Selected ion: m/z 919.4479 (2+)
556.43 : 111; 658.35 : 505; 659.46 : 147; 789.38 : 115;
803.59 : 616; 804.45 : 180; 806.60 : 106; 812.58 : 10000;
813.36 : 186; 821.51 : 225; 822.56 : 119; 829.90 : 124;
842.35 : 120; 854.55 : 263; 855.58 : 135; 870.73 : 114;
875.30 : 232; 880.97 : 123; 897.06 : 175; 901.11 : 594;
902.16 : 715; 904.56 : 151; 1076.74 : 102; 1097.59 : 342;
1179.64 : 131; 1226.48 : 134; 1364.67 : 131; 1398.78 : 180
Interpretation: TIPQTAEFEYPDGEIK - high
Mods: none; Chemical formula: C83H124N18O29; Theoretical neutral mass: 1836.8782 Da; Backbone bonds with an ion: 4 of 15; Neutral mass: 1836.881 Da
Peak identities:
556.43 : 111 (unassigned); 658.35 : 505 (y(6)); 659.46 : 147 (y(6) 13C); 789.38 : 115 (unassigned);
803.59 : 616 (unassigned); 804.45 : 180 (unassigned); 806.60 : 106 (unassigned); 812.58 : 10000 (y(14)++);
813.36 : 186 (unassigned); 821.51 : 225 (y(7)); 822.56 : 119 (y(7) 13C); 829.90 : 124 (unassigned);
842.35 : 120 (unassigned); 854.55 : 263 (unassigned); 855.58 : 135 (unassigned); 870.73 : 114 (unassigned);
875.30 : 232 (unassigned); 880.97 : 123 (unassigned); 897.06 : 175 (unassigned); 901.11 : 594 (unassigned);
902.16 : 715 (unassigned); 904.56 : 151 (unassigned); 1076.74 : 102 (unassigned); 1097.59 : 342 (y(9));
1179.64 : 131 (unassigned); 1226.48 : 134 (unassigned); 1364.67 : 131 (unassigned); 1398.78 : 180 (unassigned)

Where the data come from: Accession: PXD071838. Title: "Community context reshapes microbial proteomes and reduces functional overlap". Proteins were cut into peptides with trypsin. Fragmentation by CID. Fragment tolerance: 0.5 m/z.